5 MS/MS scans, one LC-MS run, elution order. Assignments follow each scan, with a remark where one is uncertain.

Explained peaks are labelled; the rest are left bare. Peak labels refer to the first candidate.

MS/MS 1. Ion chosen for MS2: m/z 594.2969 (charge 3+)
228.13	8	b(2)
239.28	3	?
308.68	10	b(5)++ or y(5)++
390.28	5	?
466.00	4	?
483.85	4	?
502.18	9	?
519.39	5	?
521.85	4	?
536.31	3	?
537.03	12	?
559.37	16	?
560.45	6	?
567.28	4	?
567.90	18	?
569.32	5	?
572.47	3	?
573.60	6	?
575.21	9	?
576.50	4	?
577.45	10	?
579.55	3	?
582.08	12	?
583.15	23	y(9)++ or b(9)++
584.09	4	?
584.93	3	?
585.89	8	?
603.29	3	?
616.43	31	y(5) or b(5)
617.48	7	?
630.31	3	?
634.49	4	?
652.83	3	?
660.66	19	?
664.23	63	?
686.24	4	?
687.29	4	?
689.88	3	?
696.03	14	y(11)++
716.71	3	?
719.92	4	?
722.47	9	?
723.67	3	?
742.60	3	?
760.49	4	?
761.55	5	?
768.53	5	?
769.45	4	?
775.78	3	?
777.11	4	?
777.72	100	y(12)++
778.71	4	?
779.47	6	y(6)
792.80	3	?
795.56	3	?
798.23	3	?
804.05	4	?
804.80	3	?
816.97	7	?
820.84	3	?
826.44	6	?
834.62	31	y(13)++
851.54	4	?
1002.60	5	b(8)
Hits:
- LNYKPQEEYPD[+57.0215]LSK - tentative, 45%
- LNYK[+57.0215]PQEEYPDLSK - speculative, 10%
- LNYKPQEEYPDLSK[+57.0215] - speculative, 10%
- LNYKPQE[+57.0215]EYPDLSK - speculative, 5%

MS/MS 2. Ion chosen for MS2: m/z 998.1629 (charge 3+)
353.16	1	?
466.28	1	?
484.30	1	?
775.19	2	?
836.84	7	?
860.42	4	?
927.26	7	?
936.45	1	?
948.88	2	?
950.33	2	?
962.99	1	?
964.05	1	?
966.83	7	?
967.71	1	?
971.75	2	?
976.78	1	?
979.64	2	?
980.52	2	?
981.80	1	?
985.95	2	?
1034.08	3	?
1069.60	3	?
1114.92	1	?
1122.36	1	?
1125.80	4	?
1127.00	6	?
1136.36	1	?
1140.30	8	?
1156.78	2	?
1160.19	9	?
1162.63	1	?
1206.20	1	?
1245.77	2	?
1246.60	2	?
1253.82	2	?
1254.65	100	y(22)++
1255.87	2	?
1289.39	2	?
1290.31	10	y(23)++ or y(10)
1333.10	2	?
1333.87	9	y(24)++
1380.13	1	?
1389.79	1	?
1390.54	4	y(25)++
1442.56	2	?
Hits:
- VIISAPSADAPMFVM[+15.9949]GVNHEK[+43.0058]YDNSLK - speculative, 15%
- VIISAPSADAPM[+15.9949]FVMGVNHEK[+43.0058]YDNSLK - speculative, 15%

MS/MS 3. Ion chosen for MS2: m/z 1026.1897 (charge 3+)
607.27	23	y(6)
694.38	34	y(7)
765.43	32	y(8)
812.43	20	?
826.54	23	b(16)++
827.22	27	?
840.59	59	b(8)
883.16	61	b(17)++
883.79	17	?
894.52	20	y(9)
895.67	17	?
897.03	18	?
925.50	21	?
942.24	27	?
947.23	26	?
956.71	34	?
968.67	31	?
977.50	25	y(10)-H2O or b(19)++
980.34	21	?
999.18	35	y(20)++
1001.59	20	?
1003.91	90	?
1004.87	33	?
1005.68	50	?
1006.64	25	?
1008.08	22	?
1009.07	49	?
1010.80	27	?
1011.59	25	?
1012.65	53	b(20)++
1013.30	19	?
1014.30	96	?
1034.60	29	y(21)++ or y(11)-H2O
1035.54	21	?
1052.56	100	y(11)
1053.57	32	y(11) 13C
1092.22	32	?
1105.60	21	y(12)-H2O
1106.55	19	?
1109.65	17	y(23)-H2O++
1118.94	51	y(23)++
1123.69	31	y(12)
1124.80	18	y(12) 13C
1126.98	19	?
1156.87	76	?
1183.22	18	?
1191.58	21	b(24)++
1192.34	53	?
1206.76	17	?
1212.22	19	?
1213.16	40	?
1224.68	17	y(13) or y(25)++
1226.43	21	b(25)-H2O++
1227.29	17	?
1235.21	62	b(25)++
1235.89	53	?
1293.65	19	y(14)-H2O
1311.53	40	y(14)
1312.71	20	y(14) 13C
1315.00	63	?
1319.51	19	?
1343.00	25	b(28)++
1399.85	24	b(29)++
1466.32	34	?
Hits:
- VSLAEKVIPAADLSEQISTAGTEASGTGNMK as its M+1 isotope - good, 90%
Chemical formula: C129H219N35O49S
Calculated mass: 3074.5442 Da

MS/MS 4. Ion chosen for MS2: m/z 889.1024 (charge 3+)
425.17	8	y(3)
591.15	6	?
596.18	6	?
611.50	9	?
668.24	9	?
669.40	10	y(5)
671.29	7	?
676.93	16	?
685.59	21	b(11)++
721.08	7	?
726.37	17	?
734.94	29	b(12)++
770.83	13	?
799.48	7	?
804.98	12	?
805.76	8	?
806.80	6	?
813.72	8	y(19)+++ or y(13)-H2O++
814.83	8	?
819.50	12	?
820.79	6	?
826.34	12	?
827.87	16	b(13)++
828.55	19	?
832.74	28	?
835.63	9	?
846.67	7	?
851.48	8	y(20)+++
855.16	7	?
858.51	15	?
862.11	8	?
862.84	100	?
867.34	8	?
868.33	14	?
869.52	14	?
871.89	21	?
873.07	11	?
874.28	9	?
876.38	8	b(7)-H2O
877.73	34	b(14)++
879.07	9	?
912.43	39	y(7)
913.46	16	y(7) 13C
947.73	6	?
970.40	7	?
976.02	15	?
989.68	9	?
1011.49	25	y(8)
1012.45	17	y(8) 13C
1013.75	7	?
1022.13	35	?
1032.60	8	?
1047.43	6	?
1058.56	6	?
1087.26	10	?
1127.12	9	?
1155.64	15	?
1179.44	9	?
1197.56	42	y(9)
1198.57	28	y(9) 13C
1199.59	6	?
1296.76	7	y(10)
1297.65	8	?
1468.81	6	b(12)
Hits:
- [+57.0215]-GIWHNDNKSFLVWVNEEDHLR - speculative, 15%
- GIWHNDNK[+57.0215]SFLVWVNEEDHLR - speculative, 10%
- GIWH[+57.0215]NDNKSFLVWVNEEDHLR - speculative, 5%

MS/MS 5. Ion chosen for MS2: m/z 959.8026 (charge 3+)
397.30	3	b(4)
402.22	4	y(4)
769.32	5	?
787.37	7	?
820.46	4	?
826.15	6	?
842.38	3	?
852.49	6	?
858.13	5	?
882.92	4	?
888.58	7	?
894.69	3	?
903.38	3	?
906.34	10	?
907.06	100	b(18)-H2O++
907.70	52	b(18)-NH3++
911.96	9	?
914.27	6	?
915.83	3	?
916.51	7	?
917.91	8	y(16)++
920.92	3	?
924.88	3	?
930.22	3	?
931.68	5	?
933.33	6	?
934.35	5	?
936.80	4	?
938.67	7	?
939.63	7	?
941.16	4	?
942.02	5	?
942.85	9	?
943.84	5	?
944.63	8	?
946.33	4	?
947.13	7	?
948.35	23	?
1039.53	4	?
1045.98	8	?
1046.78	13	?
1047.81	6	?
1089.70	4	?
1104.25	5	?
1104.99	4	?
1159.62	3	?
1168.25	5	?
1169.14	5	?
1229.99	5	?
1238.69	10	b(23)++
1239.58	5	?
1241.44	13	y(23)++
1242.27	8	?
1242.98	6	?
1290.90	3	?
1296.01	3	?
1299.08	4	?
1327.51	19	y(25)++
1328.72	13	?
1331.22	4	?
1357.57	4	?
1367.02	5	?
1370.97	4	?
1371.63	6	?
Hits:
- HSGDFGADAQGAMSK[+57.0215]ALELFRNDIAAK - speculative, 35%
- HSGDFGADAQGAM[+57.0215]SKALELFRNDIAAK - speculative, 25%
- HSGDFGADAQGAMSKALE[+57.0215]LFRNDIAAK - speculative, 10%

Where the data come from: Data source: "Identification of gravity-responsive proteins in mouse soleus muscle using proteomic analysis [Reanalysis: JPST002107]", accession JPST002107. Source species: Mus musculus. Enzyme: trypsin. Fragment spectra were generated by CID and measured on LTQ Orbitrap Elite. Fragment m/z values are accurate only to about 0.5.